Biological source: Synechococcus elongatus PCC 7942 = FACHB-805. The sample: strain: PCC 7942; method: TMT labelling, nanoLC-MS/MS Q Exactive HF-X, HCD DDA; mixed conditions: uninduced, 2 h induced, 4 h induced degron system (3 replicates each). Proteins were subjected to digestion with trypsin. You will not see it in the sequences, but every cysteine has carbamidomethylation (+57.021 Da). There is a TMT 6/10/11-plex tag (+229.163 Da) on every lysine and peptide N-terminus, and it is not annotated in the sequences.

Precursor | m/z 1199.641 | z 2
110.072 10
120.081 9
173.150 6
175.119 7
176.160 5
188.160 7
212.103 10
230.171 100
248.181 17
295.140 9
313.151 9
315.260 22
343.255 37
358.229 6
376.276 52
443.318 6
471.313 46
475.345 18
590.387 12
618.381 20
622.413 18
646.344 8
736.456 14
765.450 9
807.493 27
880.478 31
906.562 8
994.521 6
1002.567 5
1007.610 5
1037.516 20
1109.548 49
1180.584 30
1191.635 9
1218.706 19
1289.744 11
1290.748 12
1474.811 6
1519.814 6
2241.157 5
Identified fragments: 376.276 is y1 +K | 475.345 is y2 +V | 622.413 is y3 +F | 736.456 is y4 +N | 807.493 is y5 +A | 906.562 is y6 +V | 1007.610 is y7 +T | 1218.706 is y9 +PN | 1289.744 is y10 +A | 343.255 is b1 +L | 471.313 is b2 +Q | 618.381 is b3 +F | 765.450 is b4 +F | 880.478 is b5 +D | 994.521 is b6 +N | 1109.548 is b7 +D | 1180.584 is b8 +A | 315.260 is a1 | 443.318 is a2 | 590.387 is a3 | 212.103 is internal PN | 295.140 is internal PNT-H2O | 313.151 is internal PNT | 120.081 is Imm-F | 230.171 is intact tag | 1290.748 is y10 M+1
Proposed peptide: LQFFDNDAPNTVANFVK, 99%
Molecular formula: C105[13C]8H170N24[15N]2O31 | Share of listed intensity explained: 83% | Cleavages seen: 15 of 16 | Source protein: Peptidyl-prolyl cis-trans isomerase (rot, P29820) | Position in protein: 15-31 | Measured neutral mass: 2397.267 Da | Residues the ladder does not order: P9-N10